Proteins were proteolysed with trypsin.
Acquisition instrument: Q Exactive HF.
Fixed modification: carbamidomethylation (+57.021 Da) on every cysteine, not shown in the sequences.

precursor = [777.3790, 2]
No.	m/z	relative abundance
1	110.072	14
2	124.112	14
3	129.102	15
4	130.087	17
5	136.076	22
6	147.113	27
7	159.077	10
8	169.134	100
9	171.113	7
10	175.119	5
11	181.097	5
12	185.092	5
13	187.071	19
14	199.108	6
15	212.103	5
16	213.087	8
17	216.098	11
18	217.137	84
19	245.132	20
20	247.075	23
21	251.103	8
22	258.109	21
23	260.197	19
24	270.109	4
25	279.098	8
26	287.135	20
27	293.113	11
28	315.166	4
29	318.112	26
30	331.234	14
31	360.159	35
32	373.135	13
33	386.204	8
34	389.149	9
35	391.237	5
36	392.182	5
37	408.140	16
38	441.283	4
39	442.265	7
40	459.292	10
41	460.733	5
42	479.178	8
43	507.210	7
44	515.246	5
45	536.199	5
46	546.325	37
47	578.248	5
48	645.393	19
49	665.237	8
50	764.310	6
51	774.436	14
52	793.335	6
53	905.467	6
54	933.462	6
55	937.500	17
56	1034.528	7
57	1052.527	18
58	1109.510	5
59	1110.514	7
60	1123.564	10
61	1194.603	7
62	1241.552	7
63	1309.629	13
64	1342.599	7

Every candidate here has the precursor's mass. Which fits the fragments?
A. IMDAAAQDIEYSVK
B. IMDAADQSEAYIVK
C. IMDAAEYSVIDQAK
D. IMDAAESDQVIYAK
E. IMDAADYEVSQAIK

E - IMDAADYEVSQAIK. Matches (b and y ions) = 7 for A, 8 for B, 7 for C, 7 for D and 14 for E.

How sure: 0.99
Explained peaks: [(147.113, "y_1"), (260.197, "y_2"), (331.234, "y_3"), (459.292, "y_4"), (546.325, "y_5"), (645.393, "y_6"), (774.436, "y_7"), (937.500, "y_8"), (1052.527, "y_9"), (1123.564, "y_10"), (1194.603, "y_11"), (1309.629, "y_12"), (245.132, "b_2"), (360.159, "b_3"), (129.102, "y_1-H2O"), (130.087, "y_1-NH3"), (441.283, "y_4-H2O"), (442.265, "y_4-NH3"), (217.137, "a_2"), (159.077, "int. DA-CO"), (187.071, "int. DA"), (216.098, "int. SQ"), (247.075, "int. MD"), (251.103, "int. DY-CO"), (258.109, "int. DAA"), (279.098, "int. DY"), (287.135, "int. SQA"), (293.113, "int. YE"), (315.166, "int. VSQ"), (318.112, "int. MDA"), (373.135, "int. DAAD"), (386.204, "int. VSQA"), (389.149, "int. MDAA"), (392.182, "int. YEV"), (408.140, "int. DYE"), (479.178, "int. ADYE"), (507.210, "int. DYEV"), (136.076, "Y immonium")]